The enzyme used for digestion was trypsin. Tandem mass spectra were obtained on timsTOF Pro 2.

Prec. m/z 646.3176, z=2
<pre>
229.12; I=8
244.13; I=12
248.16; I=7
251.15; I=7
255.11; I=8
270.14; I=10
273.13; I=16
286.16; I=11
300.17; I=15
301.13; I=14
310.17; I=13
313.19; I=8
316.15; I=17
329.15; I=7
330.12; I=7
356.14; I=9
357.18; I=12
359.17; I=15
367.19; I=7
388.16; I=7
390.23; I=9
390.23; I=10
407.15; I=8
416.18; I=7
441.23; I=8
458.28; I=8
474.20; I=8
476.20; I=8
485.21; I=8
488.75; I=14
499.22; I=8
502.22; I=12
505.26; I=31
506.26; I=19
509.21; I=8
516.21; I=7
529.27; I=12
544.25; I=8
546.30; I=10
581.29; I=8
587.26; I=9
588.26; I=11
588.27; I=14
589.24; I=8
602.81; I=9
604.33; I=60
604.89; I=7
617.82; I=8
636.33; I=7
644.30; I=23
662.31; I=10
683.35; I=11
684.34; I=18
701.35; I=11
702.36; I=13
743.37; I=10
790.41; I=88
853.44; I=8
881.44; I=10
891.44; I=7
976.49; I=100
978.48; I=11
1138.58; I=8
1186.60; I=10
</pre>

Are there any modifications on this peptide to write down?
No modifications to list.

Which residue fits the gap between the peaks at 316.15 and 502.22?
The gap is 186.07, which matches tryptophan (W), residue mass 186.08.

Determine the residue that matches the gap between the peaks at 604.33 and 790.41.
Observed difference: 186.08. Matching residue: tryptophan (W). Residue mass: 186.08.

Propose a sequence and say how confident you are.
{"DSIWWVDKDK": "99%"}

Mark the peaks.
244.13,y2-H2O
316.15,b3
390.23,y3
488.75,y7++
502.22,b4
505.26,y4
587.26,int. WWVD
604.33,y5
790.41,y6
976.49,y7

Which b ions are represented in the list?
b3 and b4.

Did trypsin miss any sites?
After K8; 1 in total.

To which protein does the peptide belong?
Transcription factor PU.1 (Spi1, P17433), residues 189 to 198.

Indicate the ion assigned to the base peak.
What appears at m/z 976.49 is y7, namely the last 7 residues (WWVDKDK), charge 1+.